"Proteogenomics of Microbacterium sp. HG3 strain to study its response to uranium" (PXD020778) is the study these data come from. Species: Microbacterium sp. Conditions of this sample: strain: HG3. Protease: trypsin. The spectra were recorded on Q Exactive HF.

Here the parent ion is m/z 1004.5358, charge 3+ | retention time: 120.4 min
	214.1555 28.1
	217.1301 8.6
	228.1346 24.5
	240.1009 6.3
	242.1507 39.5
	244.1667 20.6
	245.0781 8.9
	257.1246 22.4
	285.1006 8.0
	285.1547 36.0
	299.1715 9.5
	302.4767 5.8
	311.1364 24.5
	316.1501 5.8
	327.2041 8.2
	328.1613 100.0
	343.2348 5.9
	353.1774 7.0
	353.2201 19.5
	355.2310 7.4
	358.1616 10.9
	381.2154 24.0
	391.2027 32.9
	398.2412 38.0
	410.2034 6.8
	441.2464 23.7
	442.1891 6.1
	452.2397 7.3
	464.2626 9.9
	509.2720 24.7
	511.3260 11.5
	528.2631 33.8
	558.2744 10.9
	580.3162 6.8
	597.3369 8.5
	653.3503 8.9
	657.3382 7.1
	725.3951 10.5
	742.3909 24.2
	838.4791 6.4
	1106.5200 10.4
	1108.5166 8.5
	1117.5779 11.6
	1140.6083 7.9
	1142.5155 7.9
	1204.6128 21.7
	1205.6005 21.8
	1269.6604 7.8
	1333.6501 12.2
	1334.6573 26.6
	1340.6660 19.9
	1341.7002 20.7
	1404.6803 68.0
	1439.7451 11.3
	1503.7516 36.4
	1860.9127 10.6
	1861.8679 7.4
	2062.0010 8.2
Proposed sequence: AQQLGVQLLSLDELVAESDFLTIHM(ox)PK
How sure: 0.99
Not ruled out: none
Mods: oxidation on M25
Matched intensity: 69%
Measured neutral mass: 3010.586 Da
Matched peaks: 214.16 = QL-CO internal, 228.13 = VQ internal, 242.15 = QL internal, 244.17 = y2, 245.08 = DE internal, 257.12 = QQ internal, 285.10 = HM(ox) internal, 285.15 = GVQ internal, 299.17 = QLG internal, 311.14 = b3-NH3, 316.15 = SLD internal, 327.20 = y3-CH4SO, 328.16 = b3, 358.16 = LDE internal, 391.20 = y3, 398.24 = QLGV internal, 441.25 = b4, 464.26 = y4-CH4SO, 528.26 = y4, 580.32 = b6-NH3, 597.34 = b6, 725.40 = b7, 742.39 = y6, 838.48 = b8, 1117.58 = y9, 1140.61 = y10-CH4SO, 1204.61 = y10, 1333.65 = y11, 1404.68 = y12, 1503.75 = y13, 1860.91 = y16